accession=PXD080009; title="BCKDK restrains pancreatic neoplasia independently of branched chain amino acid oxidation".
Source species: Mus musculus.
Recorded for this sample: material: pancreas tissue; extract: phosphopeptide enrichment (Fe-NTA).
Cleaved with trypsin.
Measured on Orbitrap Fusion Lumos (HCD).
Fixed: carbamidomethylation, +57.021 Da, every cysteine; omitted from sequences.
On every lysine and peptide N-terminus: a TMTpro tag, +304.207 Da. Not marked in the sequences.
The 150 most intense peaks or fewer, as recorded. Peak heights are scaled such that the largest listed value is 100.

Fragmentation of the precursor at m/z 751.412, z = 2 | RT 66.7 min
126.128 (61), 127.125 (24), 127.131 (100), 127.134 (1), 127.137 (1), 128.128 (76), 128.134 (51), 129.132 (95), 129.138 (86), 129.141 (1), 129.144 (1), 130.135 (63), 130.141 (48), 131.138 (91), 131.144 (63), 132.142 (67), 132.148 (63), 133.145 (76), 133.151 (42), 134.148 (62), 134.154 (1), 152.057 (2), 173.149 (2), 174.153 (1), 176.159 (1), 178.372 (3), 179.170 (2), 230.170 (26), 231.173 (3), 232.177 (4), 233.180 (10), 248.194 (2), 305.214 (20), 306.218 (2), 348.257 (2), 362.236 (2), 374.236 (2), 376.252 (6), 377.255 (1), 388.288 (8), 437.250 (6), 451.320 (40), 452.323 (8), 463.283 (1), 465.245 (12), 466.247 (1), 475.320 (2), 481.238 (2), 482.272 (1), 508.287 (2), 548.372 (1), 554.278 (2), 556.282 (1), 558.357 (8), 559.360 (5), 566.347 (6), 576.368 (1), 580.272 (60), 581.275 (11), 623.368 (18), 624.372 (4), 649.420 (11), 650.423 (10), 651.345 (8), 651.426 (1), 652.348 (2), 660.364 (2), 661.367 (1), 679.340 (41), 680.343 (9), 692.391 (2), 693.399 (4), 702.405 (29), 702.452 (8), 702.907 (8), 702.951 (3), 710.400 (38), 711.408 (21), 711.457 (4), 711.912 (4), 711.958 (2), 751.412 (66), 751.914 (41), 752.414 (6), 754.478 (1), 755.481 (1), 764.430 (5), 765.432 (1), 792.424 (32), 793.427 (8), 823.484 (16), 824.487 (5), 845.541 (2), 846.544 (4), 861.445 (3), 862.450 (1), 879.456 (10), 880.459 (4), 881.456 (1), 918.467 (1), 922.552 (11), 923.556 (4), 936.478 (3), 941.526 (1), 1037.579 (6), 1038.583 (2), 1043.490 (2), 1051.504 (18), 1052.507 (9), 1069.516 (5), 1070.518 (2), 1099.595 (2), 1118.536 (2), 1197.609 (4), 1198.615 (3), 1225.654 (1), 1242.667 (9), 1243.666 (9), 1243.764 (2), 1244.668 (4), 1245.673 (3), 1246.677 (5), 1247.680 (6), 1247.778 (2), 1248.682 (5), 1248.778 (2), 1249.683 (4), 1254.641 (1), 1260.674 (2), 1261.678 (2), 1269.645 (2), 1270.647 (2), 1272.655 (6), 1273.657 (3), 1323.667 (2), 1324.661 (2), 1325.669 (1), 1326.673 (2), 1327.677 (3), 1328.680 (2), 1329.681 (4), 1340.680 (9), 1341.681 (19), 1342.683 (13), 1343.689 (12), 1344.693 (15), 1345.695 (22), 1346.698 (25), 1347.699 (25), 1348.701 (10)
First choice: CDVISGDK
Confidence in the match: almost certain
Mods: only the fixed ones; Calculated monoisotopic mass: 1500.8103 Da; Matched intensity: 78%; Bonds covered: 7 of 7; Peptide ends: one end was not made by the enzyme; Residues the ladder does not order: none
Assignments:
- 451.320: y1
- 566.347: y2
- 623.368: y3
- 710.400: y4
- 823.484: y5
- 922.552: y6
- 1037.579: y7
- 465.245: b1
- 580.272: b2
- 679.340: b3
- 792.424: b4
- 879.456: b5
- 936.478: b6
- 1051.504: b7
- 692.391: y4-H2O
- 861.445: b5-H2O
- 918.467: b6-H2O
- 437.250: a1
- 651.345: a3
- 764.430: a4
- 751.412: parent++
- 305.214: intact tag
- 126.128: reporter
- 127.125: reporter
- 127.131: reporter
- 127.134: reporter
- 127.137: reporter
- 128.128: reporter
- 128.134: reporter
- 129.132: reporter
- 129.138: reporter
- 129.141: reporter
- 129.144: reporter
- 130.135: reporter
- 130.141: reporter
- 131.138: reporter
- 131.144: reporter
- 132.142: reporter
- 132.148: reporter
- 133.145: reporter
- 133.151: reporter
- 134.148: reporter
- 134.154: reporter
- 306.218: intact tag isotope
- 452.323: y1 isotope
- 466.247: b1 isotope
- 581.275: b2 isotope
- 624.372: y3 isotope
- 652.348: a3 isotope
- 680.343: b3 isotope
- 711.408: y4 isotope
- 751.914: parent++ isotope
- 752.414: parent++ 2nd isotope
- 765.432: a4 isotope
- 793.427: b4 isotope
- 824.487: y5 isotope
- 862.450: b5-H2O isotope
- 880.459: b5 isotope
- 881.456: b5 2nd isotope
- 923.556: y6 isotope
- 1038.583: y7 isotope
- 1052.507: b7 isotope